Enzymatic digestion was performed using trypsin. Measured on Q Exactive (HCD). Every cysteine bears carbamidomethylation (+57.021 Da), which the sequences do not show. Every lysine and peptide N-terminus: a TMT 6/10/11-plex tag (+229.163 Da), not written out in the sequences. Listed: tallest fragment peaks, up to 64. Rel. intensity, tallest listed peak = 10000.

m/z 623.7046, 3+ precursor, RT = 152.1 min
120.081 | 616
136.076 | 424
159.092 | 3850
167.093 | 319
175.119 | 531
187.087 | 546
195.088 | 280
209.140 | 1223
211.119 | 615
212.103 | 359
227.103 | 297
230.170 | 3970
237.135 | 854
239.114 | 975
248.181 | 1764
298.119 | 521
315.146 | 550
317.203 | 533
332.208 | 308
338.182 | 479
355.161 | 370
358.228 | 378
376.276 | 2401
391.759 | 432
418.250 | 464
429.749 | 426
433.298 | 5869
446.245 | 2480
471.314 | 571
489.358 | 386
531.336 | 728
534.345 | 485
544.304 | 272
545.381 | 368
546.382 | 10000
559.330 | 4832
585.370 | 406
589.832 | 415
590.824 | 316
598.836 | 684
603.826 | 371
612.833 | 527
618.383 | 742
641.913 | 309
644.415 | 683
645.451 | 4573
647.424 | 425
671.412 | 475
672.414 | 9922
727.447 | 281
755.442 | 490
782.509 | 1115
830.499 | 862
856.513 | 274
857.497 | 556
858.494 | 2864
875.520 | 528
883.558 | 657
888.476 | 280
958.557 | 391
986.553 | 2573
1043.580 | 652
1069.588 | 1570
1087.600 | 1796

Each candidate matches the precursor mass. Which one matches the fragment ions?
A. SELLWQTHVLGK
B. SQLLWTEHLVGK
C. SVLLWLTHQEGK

A.

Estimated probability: 0.99
Annotation: [(546.382, "y3"), (672.414, "b4"), (433.298, "y2"), (559.330, "b3"), (645.451, "y4"), (230.170, "whole tag"), (159.092, "Imm-W"), (858.494, "b5"), (986.553, "b6"), (446.245, "b2"), (376.276, "y1"), (1087.600, "b7"), (1069.588, "b7-H2O"), (209.140, "int(HV-CO)"), (782.509, "y5"), (239.114, "int(TH)"), (830.499, "a5"), (237.135, "int(HV)"), (531.336, "a3"), (644.415, "a4"), (883.558, "y6"), (211.119, "int(TH-CO)"), (315.146, "int(WQ)"), (317.203, "b1"), (612.833, "b8++"), (338.182, "int(THV)"), (418.250, "a2"), (391.759, "y5++"), (958.557, "a6"), (603.826, "b8-H2O++")]